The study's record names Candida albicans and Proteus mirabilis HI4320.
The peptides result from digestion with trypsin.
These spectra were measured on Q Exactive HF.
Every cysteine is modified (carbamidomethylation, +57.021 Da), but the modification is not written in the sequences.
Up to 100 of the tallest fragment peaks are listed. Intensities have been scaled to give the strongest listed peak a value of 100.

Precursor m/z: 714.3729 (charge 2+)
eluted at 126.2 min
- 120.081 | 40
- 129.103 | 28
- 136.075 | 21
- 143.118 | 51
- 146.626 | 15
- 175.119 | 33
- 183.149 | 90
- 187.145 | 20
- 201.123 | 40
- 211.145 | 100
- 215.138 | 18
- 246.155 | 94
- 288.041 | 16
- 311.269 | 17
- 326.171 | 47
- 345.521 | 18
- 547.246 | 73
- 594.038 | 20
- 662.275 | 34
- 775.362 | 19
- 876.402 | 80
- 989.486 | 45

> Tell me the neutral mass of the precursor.
1426.731 Da, which is the difference m/z − 1.00728 multiplied by 2.

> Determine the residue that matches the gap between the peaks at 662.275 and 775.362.
Difference 113.087, in line with leucine or isoleucine (L/I) (residue mass 113.084).

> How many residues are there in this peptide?
13 residues long.

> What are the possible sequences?
  DLPLITIDGEDAR - 99%

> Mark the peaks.
- internal LP, 211.145
- y2, 246.155
- internal LP-28, 183.149
- y8, 876.402
- y5, 547.246
- b3, 326.171
- y9, 989.486
- a2, 201.123
- y6, 662.275
- y1, 175.119
- internal IT-28, 187.145
- y7, 775.362
- internal IT, 215.138